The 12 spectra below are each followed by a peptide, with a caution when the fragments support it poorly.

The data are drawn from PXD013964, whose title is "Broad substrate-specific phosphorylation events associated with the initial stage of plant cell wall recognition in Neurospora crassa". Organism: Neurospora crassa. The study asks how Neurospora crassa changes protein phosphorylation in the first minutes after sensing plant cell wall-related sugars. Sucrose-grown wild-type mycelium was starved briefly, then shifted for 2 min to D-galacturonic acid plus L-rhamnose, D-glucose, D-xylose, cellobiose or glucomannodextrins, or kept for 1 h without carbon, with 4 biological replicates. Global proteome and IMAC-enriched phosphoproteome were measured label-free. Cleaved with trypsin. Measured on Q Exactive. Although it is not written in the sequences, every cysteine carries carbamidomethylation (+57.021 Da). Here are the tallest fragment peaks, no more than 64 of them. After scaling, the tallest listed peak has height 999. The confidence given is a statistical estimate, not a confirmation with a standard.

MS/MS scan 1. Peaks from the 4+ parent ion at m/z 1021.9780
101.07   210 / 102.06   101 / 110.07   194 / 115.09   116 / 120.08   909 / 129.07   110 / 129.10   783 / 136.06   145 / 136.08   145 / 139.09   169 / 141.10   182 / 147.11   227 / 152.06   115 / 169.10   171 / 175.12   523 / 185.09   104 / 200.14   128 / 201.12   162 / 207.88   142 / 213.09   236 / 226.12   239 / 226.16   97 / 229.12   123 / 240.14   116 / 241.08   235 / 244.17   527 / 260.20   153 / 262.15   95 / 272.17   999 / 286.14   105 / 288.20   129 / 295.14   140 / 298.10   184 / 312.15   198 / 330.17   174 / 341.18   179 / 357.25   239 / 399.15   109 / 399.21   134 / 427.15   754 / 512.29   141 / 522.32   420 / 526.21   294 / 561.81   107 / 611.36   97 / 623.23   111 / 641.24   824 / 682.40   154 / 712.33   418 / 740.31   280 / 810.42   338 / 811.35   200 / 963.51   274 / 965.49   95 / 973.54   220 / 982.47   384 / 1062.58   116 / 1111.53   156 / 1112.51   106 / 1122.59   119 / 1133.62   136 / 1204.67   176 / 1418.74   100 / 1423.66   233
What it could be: {"AKQGTES(ph)PALATSSTPDKPASLAAGNEPSQEGDSSNPHIR via the M+1 peak": 0.50, "AKQGT(ph)ESPALATSSTPDKPASLAAGNEPSQEGDSSNPHIR via the M+1 peak": 0.10}
Peak identities for the leading candidate: 101.07 [immonium Q], 102.06 [immonium E], 110.07 [immonium H], 175.12 [y1], 200.14 [b2], 288.20 [y2], 522.32 [y4], 712.33 [y13(2+)], 810.42 [y7], 965.49 [b10-H3PO4], 982.47 [y9], 1111.53 [y10], 1423.66 [y13]

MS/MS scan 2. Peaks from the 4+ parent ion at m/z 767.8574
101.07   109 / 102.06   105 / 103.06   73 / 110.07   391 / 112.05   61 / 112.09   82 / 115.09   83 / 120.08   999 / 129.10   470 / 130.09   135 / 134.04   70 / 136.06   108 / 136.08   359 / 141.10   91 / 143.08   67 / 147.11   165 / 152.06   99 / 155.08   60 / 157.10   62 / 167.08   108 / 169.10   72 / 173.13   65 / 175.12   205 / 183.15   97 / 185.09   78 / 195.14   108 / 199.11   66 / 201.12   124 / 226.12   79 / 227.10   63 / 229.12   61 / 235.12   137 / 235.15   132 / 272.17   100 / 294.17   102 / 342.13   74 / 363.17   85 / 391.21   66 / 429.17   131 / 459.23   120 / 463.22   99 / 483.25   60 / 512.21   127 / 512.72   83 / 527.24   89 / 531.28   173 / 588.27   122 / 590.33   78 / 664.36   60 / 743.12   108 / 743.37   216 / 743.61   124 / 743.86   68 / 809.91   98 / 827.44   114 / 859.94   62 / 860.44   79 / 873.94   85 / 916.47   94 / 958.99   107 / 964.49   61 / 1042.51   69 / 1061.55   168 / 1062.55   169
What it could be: {"AYRPYQPYRPPTQQLGPSGSHETNS(ph)R via the M+1 peak": 0.40, "AYRPYQPYRPPTQQLGPSGSHET(ph)NSR via the M+1 peak": 0.20}
Peak identities for the leading candidate: 101.07 [immonium Q], 102.06 [immonium E], 110.07 [immonium H], 112.09 [immonium R-NH3], 136.08 [immonium Y], 175.12 [y1], 363.17 [y6-H3PO4(2+)], 391.21 [b3], 459.23 [y4-H3PO4], 527.24 [y10-H3PO4(2+)], 588.27 [y5-H3PO4], 743.12 [prec-H3PO4(4+)], 743.37 [prec-H3PO4(4+) isotope], 809.91 [b13(2+)], 873.94 [b14(2+)], 958.99 [b16(2+)], 1042.51 [b18-NH3(2+)]

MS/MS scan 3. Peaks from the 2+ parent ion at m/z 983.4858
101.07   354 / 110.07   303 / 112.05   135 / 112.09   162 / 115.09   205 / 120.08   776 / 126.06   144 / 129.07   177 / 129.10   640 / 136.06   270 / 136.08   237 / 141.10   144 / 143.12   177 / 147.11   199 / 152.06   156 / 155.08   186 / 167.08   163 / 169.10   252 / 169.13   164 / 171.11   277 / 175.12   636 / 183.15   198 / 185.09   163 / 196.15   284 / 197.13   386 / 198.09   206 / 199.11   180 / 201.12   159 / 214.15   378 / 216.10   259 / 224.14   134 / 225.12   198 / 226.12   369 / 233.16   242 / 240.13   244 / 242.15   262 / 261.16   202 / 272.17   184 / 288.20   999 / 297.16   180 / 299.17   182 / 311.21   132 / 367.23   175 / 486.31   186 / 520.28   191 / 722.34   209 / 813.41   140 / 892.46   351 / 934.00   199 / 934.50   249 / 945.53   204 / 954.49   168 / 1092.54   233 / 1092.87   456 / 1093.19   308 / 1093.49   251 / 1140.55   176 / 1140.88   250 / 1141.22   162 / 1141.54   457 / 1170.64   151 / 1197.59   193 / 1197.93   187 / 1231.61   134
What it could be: {"KIS(ph)PSDSPQPQPHPTLR via the M+1 peak": 0.50, "KISPS(ph)DSPQPQPHPTLR via the M+1 peak": 0.25, "KISPSDS(ph)PQPQPHPTLR via the M+1 peak": 0.15}
Peak identities for the leading candidate: 101.07 [immonium Q], 110.07 [immonium H], 112.09 [immonium R-NH3], 175.12 [y1], 288.20 [y2], 311.21 [b3-H3PO4], 486.31 [y4], 813.41 [y15-H3PO4(2+)], 934.00 [prec-H3PO4(2+)], 934.50 [prec-H3PO4(2+) isotope], 945.53 [y8], 1170.64 [y10]

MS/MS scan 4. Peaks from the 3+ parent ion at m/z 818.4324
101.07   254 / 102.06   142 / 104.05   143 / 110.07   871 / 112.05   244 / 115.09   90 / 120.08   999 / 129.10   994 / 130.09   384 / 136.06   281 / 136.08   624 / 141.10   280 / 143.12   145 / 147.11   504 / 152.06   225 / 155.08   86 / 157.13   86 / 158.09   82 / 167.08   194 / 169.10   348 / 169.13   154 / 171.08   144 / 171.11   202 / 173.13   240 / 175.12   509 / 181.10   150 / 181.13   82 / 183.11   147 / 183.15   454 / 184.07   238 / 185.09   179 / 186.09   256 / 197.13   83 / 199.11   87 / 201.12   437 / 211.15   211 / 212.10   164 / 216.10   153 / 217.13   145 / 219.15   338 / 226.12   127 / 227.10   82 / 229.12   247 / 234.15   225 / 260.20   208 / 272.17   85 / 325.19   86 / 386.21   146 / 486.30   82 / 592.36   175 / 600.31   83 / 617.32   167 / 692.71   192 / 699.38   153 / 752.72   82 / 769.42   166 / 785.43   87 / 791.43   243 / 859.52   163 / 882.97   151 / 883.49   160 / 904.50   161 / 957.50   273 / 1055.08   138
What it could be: {"APVVRS(ph)PAVPINHELSQTSQLK via the M+2 peak": 0.90}
Peak identities: 101.07 [immonium Q], 102.06 [immonium E], 110.07 [immonium H], 129.10 [y1-H2O], 130.09 [y1-NH3], 141.10 [a2], 147.11 [y1], 169.10 [b2], 260.20 [y2], 325.19 [internal PIN], 592.36 [b6-H3PO4], 699.38 [y12(2+)], 791.43 [y7], 859.52 [b9-H3PO4], 904.50 [y8], 957.50 [b9]

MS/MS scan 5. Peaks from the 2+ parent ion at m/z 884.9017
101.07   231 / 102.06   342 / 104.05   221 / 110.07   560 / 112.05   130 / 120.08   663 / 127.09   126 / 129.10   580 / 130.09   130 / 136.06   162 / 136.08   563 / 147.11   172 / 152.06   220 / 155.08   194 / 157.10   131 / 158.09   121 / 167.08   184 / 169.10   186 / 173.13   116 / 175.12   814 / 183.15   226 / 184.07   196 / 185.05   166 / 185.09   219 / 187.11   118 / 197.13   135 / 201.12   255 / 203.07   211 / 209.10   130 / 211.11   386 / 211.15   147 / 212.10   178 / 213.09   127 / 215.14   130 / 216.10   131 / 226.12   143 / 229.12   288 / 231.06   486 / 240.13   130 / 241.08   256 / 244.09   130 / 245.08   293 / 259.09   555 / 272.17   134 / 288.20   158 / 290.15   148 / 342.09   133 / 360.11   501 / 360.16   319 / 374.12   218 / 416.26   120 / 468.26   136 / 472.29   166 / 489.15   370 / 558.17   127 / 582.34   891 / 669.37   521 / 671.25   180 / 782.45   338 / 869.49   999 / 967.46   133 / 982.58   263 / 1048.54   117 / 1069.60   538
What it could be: {"DDEELSISLSPS(ph)QIR": 0.75, "DDEELSISLS(ph)PSQIR": 0.20}
Peak identities for the leading candidate: 101.07 [immonium Q], 102.06 [immonium E], 158.09 [y1-NH3], 175.12 [y1], 203.07 [a2], 231.06 [b2], 288.20 [y2], 342.09 [b3-H2O], 360.11 [b3], 374.12 [internal DEE], 416.26 [y3], 489.15 [b4], 582.34 [y5-H3PO4], 669.37 [y6-H3PO4], 671.25 [b6-H2O], 782.45 [y7-H3PO4], 869.49 [y8-H3PO4], 967.46 [y8], 982.58 [y9-H3PO4], 1069.60 [y10-H3PO4]

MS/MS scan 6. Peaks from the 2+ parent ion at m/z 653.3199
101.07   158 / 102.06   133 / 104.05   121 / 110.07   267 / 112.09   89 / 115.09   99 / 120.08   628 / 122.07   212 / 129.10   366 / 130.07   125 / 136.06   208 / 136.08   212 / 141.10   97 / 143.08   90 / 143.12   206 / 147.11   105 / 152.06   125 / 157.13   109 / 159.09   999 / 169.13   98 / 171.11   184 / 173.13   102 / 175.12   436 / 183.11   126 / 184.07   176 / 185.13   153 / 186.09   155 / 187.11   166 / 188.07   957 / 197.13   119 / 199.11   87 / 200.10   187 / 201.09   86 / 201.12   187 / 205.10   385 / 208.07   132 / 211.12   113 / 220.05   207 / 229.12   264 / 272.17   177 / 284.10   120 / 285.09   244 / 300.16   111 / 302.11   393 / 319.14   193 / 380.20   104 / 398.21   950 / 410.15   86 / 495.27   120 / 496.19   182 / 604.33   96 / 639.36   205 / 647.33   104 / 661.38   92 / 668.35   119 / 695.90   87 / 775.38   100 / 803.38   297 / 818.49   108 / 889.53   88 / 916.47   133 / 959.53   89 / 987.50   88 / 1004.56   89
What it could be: {"ARTS(ph)PPLLANW": 0.90, "ART(ph)SPPLLANW": 0.10}
Peak identities for the leading candidate: 112.09 [immonium R-NH3], 159.09 [immonium W], 205.10 [y1], 211.12 [b2-NH3], 302.11 [y2-NH3], 319.14 [y2], 398.21 [b4-H3PO4], 495.27 [b5-H3PO4], 496.19 [b4], 604.33 [prec-H3PO4(2+)], 775.38 [a7], 803.38 [b7], 818.49 [b8-H3PO4], 889.53 [b9-H3PO4], 916.47 [b8], 987.50 [b9]

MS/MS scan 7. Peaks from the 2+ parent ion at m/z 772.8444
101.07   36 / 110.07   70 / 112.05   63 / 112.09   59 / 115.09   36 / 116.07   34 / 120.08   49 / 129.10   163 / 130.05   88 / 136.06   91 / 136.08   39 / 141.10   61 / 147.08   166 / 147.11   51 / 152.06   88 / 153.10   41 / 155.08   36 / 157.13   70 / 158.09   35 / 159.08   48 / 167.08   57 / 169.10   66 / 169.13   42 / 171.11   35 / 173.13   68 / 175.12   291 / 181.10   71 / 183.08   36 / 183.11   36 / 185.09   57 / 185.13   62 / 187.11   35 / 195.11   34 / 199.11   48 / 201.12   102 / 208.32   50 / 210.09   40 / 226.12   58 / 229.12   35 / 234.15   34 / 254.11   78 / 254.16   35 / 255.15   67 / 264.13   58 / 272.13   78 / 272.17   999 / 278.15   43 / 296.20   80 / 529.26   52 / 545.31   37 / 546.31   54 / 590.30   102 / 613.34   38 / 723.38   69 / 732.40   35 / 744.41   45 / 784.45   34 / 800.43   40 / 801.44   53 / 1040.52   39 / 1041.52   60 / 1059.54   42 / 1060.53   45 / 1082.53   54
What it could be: {"ASSSS(ph)MLADKVDPR via the M+1 peak": 0.15, "ASSS(ph)SMLADKVDPR via the M+1 peak": 0.10, "ASS(ph)SSMLADKVDPR via the M+1 peak": 0.10}
Peak identities for the leading candidate: 112.09 [immonium R-NH3], 158.09 [y1-NH3], 159.08 [b2], 175.12 [y1], 254.16 [y2-H2O], 255.15 [y2-NH3], 272.17 [y2], 800.43 [y7], 801.44 [y7 isotope]

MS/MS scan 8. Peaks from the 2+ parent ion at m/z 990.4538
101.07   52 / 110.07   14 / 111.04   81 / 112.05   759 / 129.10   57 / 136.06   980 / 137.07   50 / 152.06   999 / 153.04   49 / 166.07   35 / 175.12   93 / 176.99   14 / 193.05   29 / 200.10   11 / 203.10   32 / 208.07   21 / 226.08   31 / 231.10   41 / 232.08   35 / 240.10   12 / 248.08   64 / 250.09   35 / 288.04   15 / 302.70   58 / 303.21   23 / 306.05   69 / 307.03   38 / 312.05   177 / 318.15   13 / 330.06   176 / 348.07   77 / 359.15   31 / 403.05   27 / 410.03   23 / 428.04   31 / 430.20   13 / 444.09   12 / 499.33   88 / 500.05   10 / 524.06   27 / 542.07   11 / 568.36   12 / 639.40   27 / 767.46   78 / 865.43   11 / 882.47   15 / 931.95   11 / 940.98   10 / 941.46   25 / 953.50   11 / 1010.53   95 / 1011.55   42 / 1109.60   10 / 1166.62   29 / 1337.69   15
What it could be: {"TEQANGNGVGADGAAS(ph)PVKR via the M+1 peak": 0.85}
Peak identities: 101.07 [immonium Q], 175.12 [y1], 203.10 [a2], 231.10 [b2], 303.21 [y2], 359.15 [b3], 430.20 [b4], 499.33 [y4], 568.36 [y5-H3PO4], 639.40 [y6-H3PO4], 767.46 [y8-H3PO4], 865.43 [y8], 882.47 [y9-H3PO4], 1010.53 [y11-H3PO4], 1109.60 [y12-H3PO4], 1166.62 [y13-H3PO4], 1337.69 [y15-H3PO4]

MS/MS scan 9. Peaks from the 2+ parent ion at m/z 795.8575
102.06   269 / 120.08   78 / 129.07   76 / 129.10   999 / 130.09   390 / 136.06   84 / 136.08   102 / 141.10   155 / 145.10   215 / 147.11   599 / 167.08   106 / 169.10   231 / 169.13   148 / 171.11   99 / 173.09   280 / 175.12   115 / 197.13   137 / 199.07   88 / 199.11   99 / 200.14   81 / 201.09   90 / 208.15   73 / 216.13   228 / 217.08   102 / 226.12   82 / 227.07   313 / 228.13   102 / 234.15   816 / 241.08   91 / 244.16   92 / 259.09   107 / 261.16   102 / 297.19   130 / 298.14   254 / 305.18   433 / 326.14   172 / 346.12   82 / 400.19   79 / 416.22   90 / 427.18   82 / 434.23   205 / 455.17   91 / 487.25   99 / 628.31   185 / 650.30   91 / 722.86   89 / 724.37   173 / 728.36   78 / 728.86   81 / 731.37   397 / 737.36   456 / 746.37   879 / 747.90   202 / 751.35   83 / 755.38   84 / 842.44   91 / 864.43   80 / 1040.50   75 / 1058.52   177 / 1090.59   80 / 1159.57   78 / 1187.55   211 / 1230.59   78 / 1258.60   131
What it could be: {"S(ph)SSRIDLTSEEASK via the M+1 peak": 0.40, "SSS(ph)RIDLTSEEASK via the M+1 peak": 0.30, "SS(ph)SRIDLTSEEASK via the M+1 peak": 0.25}
Peak identities for the leading candidate: 102.06 [immonium E], 129.10 [y1-H2O], 130.09 [y1-NH3], 147.11 [y1], 216.13 [y2-H2O], 234.15 [y2], 305.18 [y3], 346.12 [internal SEE], 400.19 [b4-H3PO4], 416.22 [y4-H2O], 434.23 [y4], 628.31 [b6-H3PO4], 650.30 [y6], 746.37 [prec-H3PO4(2+)], 751.35 [y7], 842.44 [b8-H3PO4], 864.43 [y8], 1058.52 [b10-H3PO4], 1187.55 [b11-H3PO4], 1258.60 [b12-H3PO4]

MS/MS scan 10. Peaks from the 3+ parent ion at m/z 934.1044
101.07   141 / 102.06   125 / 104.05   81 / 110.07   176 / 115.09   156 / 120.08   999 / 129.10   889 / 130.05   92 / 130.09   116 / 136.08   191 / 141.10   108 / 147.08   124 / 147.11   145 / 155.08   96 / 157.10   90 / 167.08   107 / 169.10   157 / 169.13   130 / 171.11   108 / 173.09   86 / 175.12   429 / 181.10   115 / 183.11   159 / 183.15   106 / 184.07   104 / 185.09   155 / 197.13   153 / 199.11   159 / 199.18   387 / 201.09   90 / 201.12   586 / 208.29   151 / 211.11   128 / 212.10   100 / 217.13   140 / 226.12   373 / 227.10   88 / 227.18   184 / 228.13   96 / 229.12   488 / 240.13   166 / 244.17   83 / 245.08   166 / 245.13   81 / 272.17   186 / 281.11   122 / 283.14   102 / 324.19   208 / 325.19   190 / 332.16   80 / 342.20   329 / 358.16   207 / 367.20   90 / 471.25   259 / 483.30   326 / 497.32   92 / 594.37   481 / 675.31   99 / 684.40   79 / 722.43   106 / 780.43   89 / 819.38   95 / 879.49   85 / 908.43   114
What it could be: {"LLDEIEDDQTDHEGSS(ph)IVQPPPKR via the M+2 peak": 0.40, "LLDEIEDDQTDHEGS(ph)SIVQPPPKR via the M+2 peak": 0.30, "LLDEIEDDQT(ph)DHEGSSIVQPPPKR via the M+2 peak": 0.15}
Peak identities for the leading candidate: 101.07 [immonium Q], 102.06 [immonium E], 110.07 [immonium H], 175.12 [y1], 199.18 [a2], 227.18 [b2], 324.19 [b3-H2O], 325.19 [internal VQP], 342.20 [b3], 358.16 [internal LDE], 497.32 [y4], 594.37 [y5], 722.43 [y6]

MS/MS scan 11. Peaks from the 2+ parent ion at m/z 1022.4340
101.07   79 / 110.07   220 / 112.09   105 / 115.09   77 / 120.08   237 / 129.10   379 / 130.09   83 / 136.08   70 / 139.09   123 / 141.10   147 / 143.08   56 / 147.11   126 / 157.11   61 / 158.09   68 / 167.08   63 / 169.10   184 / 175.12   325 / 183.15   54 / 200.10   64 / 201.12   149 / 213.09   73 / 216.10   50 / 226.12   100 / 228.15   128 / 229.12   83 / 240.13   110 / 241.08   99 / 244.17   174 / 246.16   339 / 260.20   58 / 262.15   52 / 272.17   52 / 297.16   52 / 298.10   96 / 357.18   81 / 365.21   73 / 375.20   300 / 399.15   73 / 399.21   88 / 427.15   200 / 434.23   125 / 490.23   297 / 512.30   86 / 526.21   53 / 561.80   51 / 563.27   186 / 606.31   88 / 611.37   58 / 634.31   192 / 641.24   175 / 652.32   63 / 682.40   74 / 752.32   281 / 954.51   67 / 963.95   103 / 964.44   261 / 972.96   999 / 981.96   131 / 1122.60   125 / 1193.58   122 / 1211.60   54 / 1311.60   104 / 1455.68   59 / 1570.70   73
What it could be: {"RAHS(ph)EAPPHIDFDDEAR via the M+1 peak": 0.90}
Peak identities: 110.07 [immonium H], 112.09 [immonium R-NH3], 120.08 [immonium F], 141.10 [internal AP-CO], 157.11 [y1-H2O], 158.09 [y1-NH3], 169.10 [internal AP], 175.12 [y1], 201.12 [internal ID-CO], 228.15 [b2], 229.12 [internal ID], 246.16 [y2], 357.18 [y3-H2O], 365.21 [b3], 375.20 [y3], 434.23 [b4-H3PO4], 490.23 [y4], 563.27 [b5-H3PO4], 634.31 [b6-H3PO4], 752.32 [y6], 972.96 [prec-H3PO4(2+)], 1193.58 [b11-H3PO4], 1311.60 [y11], 1455.68 [b13-H3PO4], 1570.70 [b14-H3PO4]

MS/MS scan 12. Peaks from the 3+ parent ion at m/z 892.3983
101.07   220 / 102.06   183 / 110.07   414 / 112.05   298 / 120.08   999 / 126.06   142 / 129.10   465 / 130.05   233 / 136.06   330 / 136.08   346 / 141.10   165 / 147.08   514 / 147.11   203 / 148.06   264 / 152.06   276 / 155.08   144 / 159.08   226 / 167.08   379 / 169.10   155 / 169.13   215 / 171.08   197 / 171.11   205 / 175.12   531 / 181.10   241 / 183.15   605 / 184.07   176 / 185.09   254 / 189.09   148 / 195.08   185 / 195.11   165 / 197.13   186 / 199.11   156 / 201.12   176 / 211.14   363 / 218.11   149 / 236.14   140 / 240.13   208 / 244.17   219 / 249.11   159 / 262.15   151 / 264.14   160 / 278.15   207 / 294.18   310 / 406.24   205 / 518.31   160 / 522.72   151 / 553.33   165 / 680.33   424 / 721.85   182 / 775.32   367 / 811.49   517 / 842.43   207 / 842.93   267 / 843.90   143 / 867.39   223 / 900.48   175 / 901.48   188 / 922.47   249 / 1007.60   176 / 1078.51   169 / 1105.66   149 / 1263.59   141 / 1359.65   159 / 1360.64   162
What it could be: {"GTSTADYDLPLT(ph)PPSPSYSHFANR via the M+1 peak": 0.30}
Peak identities: 110.07 [immonium H], 120.08 [immonium F], 136.08 [immonium Y], 159.08 [b2], 175.12 [y1], 218.11 [a3], 680.33 [y12(2+)], 721.85 [y13-H3PO4(2+)], 867.39 [y15-NH3(2+)], 1078.51 [y9], 1359.65 [y12], 1360.64 [y12 isotope]